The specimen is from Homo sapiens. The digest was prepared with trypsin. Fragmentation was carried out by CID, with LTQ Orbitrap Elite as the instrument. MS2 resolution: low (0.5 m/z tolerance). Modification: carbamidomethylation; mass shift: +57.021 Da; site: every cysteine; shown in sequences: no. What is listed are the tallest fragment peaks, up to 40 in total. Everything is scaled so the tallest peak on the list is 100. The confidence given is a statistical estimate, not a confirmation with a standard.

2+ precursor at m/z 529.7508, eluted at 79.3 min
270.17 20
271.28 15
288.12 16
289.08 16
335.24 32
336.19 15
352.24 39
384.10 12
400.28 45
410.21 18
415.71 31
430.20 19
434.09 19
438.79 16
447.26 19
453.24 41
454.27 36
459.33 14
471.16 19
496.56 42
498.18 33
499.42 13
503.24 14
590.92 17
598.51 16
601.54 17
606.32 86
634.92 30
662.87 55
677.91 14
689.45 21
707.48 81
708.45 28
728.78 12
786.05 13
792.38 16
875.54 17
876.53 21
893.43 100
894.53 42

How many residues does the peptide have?
8 amino acid residues.

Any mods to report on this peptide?
Nope.

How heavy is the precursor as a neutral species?
1057.487 Da, where the mass equals 2 times (m/z − 1.00728).

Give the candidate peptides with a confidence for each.
* TKNDFTWF: almost certain

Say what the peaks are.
{"893.43": "b7", "606.32": "b5", "707.48": "b6", "894.53": "b7 M+1", "453.24": "y3", "352.24": "y2", "708.45": "b6 M+1", "447.26": "b7++", "459.33": "b4"}

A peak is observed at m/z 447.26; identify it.
The peak at m/z 447.26 is b7++: the first 7 residues (TKNDFTW), charge 2+.

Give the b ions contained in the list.
b4, b5, b6 and b7.

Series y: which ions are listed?
y2 and y3.

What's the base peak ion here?
The identity of the m/z 893.43 peak is b7: the first 7 residues (TKNDFTW), charge 1+.